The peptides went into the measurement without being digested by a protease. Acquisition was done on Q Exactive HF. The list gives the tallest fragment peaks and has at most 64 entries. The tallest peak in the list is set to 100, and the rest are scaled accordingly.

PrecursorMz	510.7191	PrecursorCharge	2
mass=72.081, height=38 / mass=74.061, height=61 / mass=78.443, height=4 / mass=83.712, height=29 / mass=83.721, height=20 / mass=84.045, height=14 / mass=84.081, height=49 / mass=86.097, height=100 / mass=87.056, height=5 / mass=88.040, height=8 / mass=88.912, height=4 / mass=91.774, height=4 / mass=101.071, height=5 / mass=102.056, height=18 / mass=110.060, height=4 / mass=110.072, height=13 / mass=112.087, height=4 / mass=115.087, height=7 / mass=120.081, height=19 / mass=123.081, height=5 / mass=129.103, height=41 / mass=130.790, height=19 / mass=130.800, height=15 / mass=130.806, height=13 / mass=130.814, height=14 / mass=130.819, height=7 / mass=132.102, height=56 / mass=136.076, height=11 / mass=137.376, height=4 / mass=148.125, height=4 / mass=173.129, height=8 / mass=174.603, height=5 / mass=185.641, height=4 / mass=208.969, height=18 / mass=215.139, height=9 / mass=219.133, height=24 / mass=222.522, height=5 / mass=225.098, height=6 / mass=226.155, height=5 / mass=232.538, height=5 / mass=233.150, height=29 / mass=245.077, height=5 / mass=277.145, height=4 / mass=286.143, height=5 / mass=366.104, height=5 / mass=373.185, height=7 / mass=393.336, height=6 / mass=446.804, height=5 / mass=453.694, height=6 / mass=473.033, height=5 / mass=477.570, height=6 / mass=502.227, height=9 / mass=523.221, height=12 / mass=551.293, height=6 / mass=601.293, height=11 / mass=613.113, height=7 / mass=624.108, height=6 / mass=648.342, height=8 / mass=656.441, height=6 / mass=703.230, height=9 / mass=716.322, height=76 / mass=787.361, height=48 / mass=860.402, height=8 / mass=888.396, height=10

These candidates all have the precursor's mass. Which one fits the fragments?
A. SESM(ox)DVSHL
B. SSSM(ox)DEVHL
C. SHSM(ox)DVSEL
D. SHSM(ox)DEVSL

D; SHSM(ox)DEVSL. The counts of b and y ions that match are 1 for A, 1 for B, 2 for C and 4 for D.

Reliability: probable
Peaks accounted for:
72.081 → Imm-V
84.045 → Imm-E-H2O
86.097 → Imm-L/I
88.040 → Imm-D
102.056 → Imm-E
110.072 → Imm-H
132.102 → y1
219.133 → y2
225.098 → b2
703.230 → b6
Probably mixed in: TRDEVDATL (2+), giving y2 233.150, b3 373.185, b4 502.227, b5 601.293, b6 716.322, b7 787.361